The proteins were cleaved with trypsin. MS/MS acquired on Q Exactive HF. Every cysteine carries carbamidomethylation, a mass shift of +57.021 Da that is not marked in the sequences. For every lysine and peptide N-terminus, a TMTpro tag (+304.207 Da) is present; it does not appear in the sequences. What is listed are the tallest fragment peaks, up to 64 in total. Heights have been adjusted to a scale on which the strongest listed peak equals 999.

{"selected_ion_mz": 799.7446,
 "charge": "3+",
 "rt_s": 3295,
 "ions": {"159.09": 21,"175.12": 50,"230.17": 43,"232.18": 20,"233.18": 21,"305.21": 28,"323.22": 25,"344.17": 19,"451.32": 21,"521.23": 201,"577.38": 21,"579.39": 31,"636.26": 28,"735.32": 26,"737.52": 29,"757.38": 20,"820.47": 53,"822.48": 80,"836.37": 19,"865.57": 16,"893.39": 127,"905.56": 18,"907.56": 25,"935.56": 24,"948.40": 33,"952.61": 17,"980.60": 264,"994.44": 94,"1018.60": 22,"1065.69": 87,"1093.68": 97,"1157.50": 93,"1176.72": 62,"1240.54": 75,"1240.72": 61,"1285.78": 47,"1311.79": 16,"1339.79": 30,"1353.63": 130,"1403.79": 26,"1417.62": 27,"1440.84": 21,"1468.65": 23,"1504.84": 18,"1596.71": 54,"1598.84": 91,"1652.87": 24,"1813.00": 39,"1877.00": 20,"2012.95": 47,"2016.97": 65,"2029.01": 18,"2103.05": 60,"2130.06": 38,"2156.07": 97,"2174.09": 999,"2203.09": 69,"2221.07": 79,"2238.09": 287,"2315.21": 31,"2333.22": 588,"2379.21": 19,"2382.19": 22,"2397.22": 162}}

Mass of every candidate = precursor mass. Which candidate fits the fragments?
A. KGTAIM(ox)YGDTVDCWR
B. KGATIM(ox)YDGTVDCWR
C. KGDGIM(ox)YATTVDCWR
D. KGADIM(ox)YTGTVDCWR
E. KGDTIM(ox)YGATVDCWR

D

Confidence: 0.99
Interpreted peaks: y1+ = 175.12, y3+ = 521.23, y4+ = 636.26, y5+ = 735.32, y6+ = 836.37, y7+ = 893.39, y8+ = 994.44, y9+ = 1157.50, y11+ = 1417.62, b1+ = 737.52, b3+ = 865.57, b4+ = 980.60, b5+ = 1093.68, b6+ = 1240.72, b7+ = 1403.79, b8+ = 1504.84, b12+ = 1877.00, y2-NH3+ = 344.17, y10-CH4SO+ = 1240.54, y11-CH4SO+ = 1353.63, y12-CH4SO+ = 1468.65, y14-CH4SO+ = 1596.71, b6-CH4SO+ = 1176.72, b7-CH4SO+ = 1339.79, b8-CH4SO+ = 1440.84, b12-CH4SO+ = 1813.00, a4+ = 952.61, a5+ = 1065.69, precursor+ = 2397.22, immonium W = 159.09, cleaved tag = 305.21